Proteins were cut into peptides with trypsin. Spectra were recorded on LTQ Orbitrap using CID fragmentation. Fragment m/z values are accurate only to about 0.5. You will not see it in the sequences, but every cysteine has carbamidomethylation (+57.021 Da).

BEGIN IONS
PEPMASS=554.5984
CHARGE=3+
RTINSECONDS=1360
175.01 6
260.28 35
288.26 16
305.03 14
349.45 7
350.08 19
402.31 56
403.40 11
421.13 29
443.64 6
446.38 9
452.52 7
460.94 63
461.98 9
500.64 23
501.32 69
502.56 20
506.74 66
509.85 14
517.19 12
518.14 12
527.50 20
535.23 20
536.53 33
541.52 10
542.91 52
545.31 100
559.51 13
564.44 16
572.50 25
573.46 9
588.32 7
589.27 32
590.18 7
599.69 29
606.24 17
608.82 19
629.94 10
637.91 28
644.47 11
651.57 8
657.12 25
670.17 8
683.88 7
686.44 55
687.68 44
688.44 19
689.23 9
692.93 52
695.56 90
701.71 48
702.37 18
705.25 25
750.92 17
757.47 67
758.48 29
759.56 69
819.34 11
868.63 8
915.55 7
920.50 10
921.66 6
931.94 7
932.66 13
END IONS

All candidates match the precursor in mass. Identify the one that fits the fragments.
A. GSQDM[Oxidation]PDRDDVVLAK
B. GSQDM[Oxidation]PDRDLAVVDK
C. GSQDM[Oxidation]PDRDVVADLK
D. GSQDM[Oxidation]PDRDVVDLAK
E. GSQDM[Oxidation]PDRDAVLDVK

C fits best. Matched b and y ions: 10 for A, 11 for B, 16 for C, 14 for D and 13 for E.

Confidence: high
Peak labels: y2 at 260.28, y4 at 446.38, y5 at 545.31, y8 at 915.55, y10^2 at 564.44, y11^2 at 637.91, y12^2 at 695.56, b5 at 535.23, b8^2 at 452.52, b9^2 at 509.85, b10^2 at 559.51, b11^2 at 608.82, b13^2 at 701.71, b5-H2O at 517.19, b13-H2O^2 at 692.93, y6 or b12^2 at 644.47, y7 or y13^2 at 759.56